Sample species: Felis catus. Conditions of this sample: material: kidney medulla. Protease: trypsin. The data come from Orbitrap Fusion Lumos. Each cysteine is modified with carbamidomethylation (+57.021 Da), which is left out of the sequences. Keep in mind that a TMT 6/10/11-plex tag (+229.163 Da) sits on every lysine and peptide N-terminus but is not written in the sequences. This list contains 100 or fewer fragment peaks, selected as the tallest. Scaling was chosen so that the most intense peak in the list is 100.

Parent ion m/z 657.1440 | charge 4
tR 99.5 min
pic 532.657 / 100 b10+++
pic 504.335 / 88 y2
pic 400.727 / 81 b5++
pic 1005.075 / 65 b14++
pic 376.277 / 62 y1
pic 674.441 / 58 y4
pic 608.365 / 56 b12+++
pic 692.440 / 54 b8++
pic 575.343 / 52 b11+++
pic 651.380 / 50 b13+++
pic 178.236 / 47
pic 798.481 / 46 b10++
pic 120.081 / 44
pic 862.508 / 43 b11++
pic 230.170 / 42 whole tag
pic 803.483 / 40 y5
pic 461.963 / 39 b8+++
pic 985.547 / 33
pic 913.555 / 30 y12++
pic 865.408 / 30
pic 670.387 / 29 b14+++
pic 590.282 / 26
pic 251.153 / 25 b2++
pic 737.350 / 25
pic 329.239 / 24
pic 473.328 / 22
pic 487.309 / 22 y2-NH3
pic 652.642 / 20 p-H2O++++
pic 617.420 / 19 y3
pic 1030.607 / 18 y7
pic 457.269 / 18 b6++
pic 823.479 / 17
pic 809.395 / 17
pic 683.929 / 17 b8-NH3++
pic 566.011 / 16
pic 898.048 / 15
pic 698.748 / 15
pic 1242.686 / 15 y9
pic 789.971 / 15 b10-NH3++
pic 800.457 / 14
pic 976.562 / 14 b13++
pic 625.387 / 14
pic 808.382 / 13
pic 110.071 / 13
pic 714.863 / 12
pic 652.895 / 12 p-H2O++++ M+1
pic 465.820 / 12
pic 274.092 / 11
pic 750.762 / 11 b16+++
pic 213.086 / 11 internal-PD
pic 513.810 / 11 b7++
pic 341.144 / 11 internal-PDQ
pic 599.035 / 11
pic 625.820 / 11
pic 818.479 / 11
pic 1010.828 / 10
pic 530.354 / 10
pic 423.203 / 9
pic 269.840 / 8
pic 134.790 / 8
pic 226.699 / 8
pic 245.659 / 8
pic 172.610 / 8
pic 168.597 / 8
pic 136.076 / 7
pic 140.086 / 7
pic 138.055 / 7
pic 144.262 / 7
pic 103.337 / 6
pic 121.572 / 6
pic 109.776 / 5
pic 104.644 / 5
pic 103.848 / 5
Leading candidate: RDAIDLIKPDQVEGIQK (confident)
Mods: only the fixed ones; Molecular formula: C108[13C]12H204N27[15N]3O34; Theoretical neutral mass: 2624.5470 Da; Precursor error: -0.0 ppm; Explained intensity: 67%; From protein: Ribosome receptor lysine/proline rich domain-containing protein (KTN1, A0ABI7YP03); Protein positions: 249-265; Species: Felis catus; Residues the ladder does not order: R1-D2, A3-D5, P9-D10